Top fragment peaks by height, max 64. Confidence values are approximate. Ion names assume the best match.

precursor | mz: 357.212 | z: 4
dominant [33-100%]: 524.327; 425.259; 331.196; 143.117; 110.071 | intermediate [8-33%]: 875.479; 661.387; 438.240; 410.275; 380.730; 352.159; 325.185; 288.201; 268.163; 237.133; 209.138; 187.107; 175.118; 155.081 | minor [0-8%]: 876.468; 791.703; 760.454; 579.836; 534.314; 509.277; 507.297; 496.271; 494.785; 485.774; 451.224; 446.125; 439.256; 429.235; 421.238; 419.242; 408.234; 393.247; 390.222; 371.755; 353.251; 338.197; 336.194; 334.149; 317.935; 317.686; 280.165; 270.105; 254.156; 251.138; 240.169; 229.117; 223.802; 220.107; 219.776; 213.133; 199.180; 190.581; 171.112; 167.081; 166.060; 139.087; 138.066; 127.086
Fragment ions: imm H (110.071), internal PG-CO (127.086), a1+ (143.117), internal PG (155.081), b1+ (171.112), y1+ (175.118), internal VH-CO (209.138), y3++ (213.133), internal ID (229.117), internal VH (237.133), a2+ (240.169), y6+++ (254.156), b2+ (268.163), y2+ (288.201), b3+ (325.185), y5++ (331.196), internal DVH (352.159), y6++ (380.730), y3-NH3+ (408.234), y11+++ (419.242), y3+ (425.259), y7-H2O++ (429.235), y7++ (438.240), internal DVHV (451.224), y8-H2O++ (485.774), y8++ (494.785), internal PGLID (496.271), y4-NH3+ (507.297), y4+ (524.327), y10++ (579.836), y5+ (661.387), y6+ (760.454), y7+ (875.479)
Best candidate: (cam)-LPGLIDVHVHLR (75%); else something unlisted (25%)
Neutral mass: 1424.819 Da

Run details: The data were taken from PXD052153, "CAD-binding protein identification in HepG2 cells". Derived from Homo sapiens. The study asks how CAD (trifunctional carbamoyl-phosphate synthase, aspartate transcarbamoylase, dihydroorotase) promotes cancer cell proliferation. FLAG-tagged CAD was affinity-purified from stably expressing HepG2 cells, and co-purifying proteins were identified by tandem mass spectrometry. The sample: strain: HepG2; material: cell lysate; genotype: stable expression of FLAG-tagged CAD; treatment: pull-down with bait FLAG-CAD; extract: anti-FLAG M2 affinity purification, on-bead tryptic digest. The proteins had been digested by trypsin. Acquisition details: instrument Q Exactive, fragmentation HCD.